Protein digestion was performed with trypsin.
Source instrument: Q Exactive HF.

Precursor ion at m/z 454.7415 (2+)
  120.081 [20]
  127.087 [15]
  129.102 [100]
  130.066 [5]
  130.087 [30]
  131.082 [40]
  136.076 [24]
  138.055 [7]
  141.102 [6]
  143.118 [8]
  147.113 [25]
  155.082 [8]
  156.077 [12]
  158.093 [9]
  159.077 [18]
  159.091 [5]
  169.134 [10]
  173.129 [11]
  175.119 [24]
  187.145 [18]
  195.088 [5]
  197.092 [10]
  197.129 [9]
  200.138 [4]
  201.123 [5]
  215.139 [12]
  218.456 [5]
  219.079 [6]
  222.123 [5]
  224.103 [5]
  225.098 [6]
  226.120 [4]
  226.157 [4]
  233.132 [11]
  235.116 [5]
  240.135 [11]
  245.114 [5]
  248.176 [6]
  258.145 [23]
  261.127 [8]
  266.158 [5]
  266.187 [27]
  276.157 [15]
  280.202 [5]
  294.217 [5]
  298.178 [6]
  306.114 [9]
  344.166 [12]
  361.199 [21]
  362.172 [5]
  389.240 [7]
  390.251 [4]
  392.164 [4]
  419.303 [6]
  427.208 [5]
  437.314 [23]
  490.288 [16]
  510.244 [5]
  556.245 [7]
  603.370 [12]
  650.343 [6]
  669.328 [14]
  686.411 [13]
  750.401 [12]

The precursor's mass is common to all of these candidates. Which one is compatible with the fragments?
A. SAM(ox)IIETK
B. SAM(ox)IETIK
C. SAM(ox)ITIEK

C.

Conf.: near certain
Assignments:
129.10: y1-18
130.09: y1-17
131.08: a2
147.11: y1
159.08: b2
258.15: y2-18
276.16: y2
306.11: b3
389.24: y3
490.29: y4
603.37: y5
686.41: y6-64
750.40: y6